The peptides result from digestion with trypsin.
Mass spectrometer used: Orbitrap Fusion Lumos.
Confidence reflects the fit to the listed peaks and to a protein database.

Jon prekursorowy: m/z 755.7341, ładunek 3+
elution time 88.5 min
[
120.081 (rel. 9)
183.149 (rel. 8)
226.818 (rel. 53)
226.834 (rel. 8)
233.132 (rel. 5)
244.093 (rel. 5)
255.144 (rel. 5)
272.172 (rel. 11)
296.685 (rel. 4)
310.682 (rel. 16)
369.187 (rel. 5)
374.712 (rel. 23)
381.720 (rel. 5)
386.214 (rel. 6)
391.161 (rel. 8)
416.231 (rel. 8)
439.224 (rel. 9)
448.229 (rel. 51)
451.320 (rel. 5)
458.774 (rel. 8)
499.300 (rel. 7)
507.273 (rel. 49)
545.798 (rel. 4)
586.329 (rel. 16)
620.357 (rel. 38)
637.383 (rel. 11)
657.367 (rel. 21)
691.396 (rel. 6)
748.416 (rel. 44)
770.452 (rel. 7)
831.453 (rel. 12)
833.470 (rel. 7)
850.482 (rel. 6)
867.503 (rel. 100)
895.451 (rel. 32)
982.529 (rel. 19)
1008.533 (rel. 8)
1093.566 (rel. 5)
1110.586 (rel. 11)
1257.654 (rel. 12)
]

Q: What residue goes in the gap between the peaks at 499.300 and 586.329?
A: Taking the difference yields 87.029, in agreement with serine (S), residue mass 87.032.

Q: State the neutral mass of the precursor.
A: 2264.180 Da, i.e. (m/z − 1.00728) × 3.

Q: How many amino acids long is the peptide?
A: Length: 17 residues.

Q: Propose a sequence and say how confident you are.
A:
* (tmtpro)-SDIQM(ox)IFQDPLASLNPR, confident

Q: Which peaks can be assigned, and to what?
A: 120.081 = imm. F, 244.093 = int QD, 255.144 = y2-NH3, 272.172 = y2, 369.187 = y3-NH3, 386.214 = y3, 391.161 = int FQD, 499.300 = y4, 507.273 = b2, 586.329 = y5, 620.357 = b3, 657.367 = y6, 748.416 = b4, 770.452 = y7, 831.453 = b5-CH4SO, 850.482 = y8-NH3, 867.503 = y8, 895.451 = b5, 982.529 = y9, 1008.533 = b6, 1093.566 = y10-NH3, 1110.586 = y10, 1257.654 = y11

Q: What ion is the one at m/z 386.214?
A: The signal at m/z 386.214 is annotated y3: the last 3 residues (NPR), charge 1+.